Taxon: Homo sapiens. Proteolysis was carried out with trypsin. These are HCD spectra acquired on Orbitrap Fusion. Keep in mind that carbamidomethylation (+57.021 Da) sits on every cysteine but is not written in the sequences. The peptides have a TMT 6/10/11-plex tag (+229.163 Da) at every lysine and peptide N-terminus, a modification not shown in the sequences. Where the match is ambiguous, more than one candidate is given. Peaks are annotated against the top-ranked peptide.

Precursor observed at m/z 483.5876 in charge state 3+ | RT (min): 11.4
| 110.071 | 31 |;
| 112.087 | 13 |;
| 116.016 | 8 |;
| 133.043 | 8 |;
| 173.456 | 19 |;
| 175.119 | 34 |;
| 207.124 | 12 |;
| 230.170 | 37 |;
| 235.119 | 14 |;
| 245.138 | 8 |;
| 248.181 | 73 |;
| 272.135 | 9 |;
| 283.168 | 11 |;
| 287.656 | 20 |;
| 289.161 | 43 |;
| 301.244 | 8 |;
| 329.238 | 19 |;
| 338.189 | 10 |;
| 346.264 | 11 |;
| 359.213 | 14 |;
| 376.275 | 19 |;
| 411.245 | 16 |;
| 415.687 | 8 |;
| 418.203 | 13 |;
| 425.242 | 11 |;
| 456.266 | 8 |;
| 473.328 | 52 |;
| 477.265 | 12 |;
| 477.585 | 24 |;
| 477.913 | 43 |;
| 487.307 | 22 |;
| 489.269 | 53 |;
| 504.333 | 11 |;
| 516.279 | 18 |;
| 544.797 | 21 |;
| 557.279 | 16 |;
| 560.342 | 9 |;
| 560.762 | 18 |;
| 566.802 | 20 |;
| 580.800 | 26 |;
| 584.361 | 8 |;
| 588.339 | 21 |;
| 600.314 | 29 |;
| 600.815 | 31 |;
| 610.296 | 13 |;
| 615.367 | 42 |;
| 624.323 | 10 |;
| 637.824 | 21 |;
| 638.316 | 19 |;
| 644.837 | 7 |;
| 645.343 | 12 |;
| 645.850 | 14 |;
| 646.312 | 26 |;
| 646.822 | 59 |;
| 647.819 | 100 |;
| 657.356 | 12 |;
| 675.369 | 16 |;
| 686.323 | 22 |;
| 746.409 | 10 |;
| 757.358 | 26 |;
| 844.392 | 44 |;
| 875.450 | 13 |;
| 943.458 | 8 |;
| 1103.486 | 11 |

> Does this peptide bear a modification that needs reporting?
None.

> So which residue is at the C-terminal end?
The residue is arginine (R).

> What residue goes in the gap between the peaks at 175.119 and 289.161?
The peaks are 114.042 apart, matching asparagine (N) with residue mass 114.043.

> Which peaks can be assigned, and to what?
112.087 = Imm-R-NH3; 133.043 = Imm-C(cam); 175.119 = y1; 230.170 = whole tag; 272.135 = y2-NH3; 287.656 = y4 2+; 289.161 = y2; 301.244 = a1; 329.238 = b1; 418.203 = y3; 477.585 = precursor-H2O 3+; 477.913 = precursor-NH3 3+; 489.269 = b2; 516.279 = b7 2+; 557.279 = y4-NH3; 560.342 = a3; 560.762 = y9 2+; 580.800 = b8 2+; 588.339 = b3; 637.824 = b9 2+; 657.356 = b4-H2O; 675.369 = b4; 686.323 = y5-NH3; 746.409 = b5; 757.358 = y6-NH3; 844.392 = y7-NH3; 875.450 = b6; 943.458 = y8-NH3; 1103.486 = y9-NH3

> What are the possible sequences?
- VCVSAERENR (near certain, 99%)

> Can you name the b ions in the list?
b1, b2, b3, b4, b5, b6, b7, b8 and b9.

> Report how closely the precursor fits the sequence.
m/z (calc) = 483.5874; error = +0.4 ppm.